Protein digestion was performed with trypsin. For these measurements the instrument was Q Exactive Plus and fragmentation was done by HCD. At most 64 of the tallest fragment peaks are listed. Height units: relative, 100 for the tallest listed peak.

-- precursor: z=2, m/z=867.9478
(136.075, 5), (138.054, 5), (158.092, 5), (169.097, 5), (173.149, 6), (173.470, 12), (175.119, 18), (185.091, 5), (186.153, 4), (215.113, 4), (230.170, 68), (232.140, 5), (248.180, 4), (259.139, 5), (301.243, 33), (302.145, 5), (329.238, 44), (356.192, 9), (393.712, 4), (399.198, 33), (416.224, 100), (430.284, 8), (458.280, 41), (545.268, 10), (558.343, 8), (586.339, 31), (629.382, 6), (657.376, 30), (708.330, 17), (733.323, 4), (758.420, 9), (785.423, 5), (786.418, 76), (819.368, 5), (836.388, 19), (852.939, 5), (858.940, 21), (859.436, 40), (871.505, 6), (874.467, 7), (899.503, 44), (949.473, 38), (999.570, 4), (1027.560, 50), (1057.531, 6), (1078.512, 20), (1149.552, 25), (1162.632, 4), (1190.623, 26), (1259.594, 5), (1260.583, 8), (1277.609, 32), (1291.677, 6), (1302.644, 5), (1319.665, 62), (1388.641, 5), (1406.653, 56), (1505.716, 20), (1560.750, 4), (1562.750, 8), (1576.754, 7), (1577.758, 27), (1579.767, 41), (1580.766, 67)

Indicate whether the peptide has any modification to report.
Yes. What should be reported: a TMT 6/10/11-plex tag on the N-terminus.

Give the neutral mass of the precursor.
1733.881 Da [(m/z − 1.00728) × 2].

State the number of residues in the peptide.
A total of 13 residues.

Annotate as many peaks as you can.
[(175.119, "y1"), (232.140, "y2"), (416.224, "y4"), (545.268, "y5"), (708.330, "y6"), (836.388, "y7"), (949.473, "y8"), (1078.512, "y9"), (1149.552, "y10"), (1277.609, "y11"), (1406.653, "y12"), (329.238, "b1"), (458.280, "b2"), (586.339, "b3"), (657.376, "b4"), (786.418, "b5"), (899.503, "b6"), (1027.560, "b7"), (1190.623, "b8"), (1319.665, "b9"), (158.092, "y1-NH3"), (215.113, "y2-NH3"), (302.145, "y3-NH3"), (399.198, "y4-NH3"), (819.368, "y7-NH3"), (1259.594, "y11-H2O"), (1260.583, "y11-NH3"), (1388.641, "y12-H2O"), (1302.644, "b9-NH3"), (301.243, "a1"), (430.284, "a2"), (558.343, "a3"), (629.382, "a4"), (758.420, "a5"), (871.505, "a6"), (999.570, "a7"), (1162.632, "a8"), (1291.677, "a9"), (858.940, "parent-H2O^2"), (859.436, "parent-NH3^2"), (185.091, "int PS"), (136.075, "immonium Y"), (230.170, "cleaved tag")]

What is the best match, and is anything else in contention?
(tmt)-VEQAEIQYEPSGR, 99%

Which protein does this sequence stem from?
RRM domain-containing protein (CTHT_0048550, G0SB16, Chaetomium thermophilum), residues 539 to 551.

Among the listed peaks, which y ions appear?
y1, y2, y4, y5, y6, y7, y8, y9, y10, y11 and y12.